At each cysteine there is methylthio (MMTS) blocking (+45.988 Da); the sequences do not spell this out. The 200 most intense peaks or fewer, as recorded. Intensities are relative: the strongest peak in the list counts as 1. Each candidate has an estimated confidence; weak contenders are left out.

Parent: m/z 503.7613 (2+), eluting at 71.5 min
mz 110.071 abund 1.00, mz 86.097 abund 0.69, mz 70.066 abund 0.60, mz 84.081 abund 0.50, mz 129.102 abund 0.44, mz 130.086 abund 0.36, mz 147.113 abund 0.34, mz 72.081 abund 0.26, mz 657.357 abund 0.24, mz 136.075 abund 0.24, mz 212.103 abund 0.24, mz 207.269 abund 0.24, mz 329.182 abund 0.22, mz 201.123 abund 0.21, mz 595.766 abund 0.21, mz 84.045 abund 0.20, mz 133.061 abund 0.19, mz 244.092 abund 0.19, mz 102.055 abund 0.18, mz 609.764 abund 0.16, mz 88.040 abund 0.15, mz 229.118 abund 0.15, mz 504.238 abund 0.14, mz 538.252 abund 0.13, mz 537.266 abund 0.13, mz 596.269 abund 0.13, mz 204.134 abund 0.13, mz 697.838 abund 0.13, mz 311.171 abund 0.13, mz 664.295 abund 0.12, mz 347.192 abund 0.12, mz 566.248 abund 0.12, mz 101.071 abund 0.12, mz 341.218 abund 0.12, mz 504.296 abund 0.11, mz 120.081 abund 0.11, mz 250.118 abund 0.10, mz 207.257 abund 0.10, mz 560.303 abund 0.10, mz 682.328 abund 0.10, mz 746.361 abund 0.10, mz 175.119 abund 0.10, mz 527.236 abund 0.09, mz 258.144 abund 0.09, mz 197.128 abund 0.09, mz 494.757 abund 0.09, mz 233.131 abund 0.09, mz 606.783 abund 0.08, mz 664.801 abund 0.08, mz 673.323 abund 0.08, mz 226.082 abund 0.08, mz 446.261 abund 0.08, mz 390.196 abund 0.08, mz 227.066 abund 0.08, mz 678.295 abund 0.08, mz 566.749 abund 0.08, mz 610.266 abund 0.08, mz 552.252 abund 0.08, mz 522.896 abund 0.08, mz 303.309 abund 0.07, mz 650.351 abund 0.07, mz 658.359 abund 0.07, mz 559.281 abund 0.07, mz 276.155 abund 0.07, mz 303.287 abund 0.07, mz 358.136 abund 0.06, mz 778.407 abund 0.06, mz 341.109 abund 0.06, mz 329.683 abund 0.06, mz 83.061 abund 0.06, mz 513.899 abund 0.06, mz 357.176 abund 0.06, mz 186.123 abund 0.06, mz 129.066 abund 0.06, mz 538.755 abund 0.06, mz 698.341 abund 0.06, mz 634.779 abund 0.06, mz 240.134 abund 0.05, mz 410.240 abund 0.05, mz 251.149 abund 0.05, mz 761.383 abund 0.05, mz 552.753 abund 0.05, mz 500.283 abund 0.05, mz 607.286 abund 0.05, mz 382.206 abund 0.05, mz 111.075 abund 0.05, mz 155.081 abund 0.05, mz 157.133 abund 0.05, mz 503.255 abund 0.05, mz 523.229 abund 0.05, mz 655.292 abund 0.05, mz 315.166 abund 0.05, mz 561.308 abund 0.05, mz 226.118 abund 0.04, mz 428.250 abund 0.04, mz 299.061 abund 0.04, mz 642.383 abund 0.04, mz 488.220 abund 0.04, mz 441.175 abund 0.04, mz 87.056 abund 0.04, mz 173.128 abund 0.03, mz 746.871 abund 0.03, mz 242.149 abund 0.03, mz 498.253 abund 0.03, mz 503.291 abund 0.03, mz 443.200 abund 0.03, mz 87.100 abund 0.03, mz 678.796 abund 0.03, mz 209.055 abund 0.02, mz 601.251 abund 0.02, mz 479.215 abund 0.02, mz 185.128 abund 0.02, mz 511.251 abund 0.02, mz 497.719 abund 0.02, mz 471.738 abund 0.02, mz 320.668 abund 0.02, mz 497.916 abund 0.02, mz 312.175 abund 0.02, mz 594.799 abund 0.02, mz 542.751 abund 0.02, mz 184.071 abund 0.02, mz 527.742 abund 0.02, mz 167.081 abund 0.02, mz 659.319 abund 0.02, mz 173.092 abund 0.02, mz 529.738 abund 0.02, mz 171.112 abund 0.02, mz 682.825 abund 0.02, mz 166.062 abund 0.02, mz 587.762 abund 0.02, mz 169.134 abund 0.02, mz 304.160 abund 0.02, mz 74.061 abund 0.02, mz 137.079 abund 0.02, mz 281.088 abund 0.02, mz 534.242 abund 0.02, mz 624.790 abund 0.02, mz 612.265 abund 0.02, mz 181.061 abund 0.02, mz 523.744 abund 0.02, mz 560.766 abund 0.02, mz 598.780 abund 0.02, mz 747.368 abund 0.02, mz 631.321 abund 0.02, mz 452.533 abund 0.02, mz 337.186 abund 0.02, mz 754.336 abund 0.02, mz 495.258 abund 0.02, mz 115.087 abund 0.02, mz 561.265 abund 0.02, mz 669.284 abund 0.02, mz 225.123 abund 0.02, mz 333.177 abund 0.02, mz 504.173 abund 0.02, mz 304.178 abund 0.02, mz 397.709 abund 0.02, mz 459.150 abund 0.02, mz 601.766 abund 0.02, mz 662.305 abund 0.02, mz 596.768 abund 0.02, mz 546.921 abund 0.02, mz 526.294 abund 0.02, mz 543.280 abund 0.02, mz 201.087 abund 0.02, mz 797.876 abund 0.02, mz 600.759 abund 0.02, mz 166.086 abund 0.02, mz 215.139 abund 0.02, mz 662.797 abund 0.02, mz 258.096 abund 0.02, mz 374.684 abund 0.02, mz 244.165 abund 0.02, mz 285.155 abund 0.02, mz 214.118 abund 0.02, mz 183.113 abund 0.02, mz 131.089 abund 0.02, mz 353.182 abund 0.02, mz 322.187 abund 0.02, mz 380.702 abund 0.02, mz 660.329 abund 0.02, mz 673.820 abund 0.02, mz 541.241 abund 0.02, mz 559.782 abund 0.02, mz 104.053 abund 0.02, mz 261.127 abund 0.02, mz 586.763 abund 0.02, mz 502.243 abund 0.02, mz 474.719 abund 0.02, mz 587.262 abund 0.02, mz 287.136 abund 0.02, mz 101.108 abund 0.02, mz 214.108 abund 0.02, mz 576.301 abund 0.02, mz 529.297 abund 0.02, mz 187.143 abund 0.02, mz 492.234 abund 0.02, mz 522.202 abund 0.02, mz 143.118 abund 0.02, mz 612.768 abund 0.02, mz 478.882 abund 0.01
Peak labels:
y(1) +K	147.113
y(2) +G	204.134
y(3) +E	333.177
y(4) +G	390.196
y(5) +F	537.266
y(6) +L	650.351
y(7) +Q	778.407
b(2) +VE	229.118
b(3) +Q	357.176
y(1)-18	129.102
y(1)-17	130.086
y(2)-18	186.123
y(3)-18	315.166
y(7)-17	761.383
y(7)-18^2	380.702
a(2)	201.123
a(3)	329.182
precursor-18^2	494.757
internal GEG-18	226.082
internal GEG	244.092
immonium V	72.081
immonium E-18	84.045
immonium K-17	84.081
immonium L/I	86.097
immonium Q	101.071
immonium K	101.108
immonium E	102.055
immonium F	120.081
immonium L/I+i	87.100
y(1)-17+i	131.089
precursor-18^2+i	495.258
Call: VEQLFGEGK
Certainty: confident, 99%
Mods: none
Formula: C45H71N11O15
Monoisotopic mass: 1005.5131 Da
Error: -5.0 ppm
Intensity explained: 33%
Bonds covered: 7 of 8
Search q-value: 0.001
From protein: Lysine-specific demethylase 5A (Kdm5a, Q3UXZ9)
Position in protein: 1513-1521
Measured neutral mass: 1005.508 Da
Stretches of unproven order: V1-E2
Likely co-fragmented peptide: HLAESESLLTSPPK [z=3] - y(2) 244.165, b(2) 251.149, b(3) 322.187, y(3) 341.218, y(4) 428.250, y(5) 529.297, y(6) 642.383, b(7) 754.336

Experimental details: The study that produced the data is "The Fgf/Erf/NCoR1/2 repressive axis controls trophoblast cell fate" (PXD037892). Sample from Mus musculus. The study asks how Fgf/Erk signalling inhibition in mouse trophoblast stem cells turns the repressor Erf into a partner of the NCoR1/2 co-repressor complex to drive differentiation. Flag-tagged Erf or Tbl1x was pulled down from nuclear extracts of PD0325901-treated cells and interactors were identified by mass spectrometry. These two runs are Tbl1x-3xFlag pull-downs after PD treatment. Experimental condition: strain: TSGFP trophoblast stem cell line; material: trophoblast stem cells; genotype: Tbl1x-3xFlag overexpression; treatment: PD0325901; dose: 3 µM; extract: anti-FLAG co-immunoprecipitation of nuclear extract, on-bead digest; method: Q Exactive HF. Protein digestion was performed with trypsin. For these spectra the fragmentation method was HCD.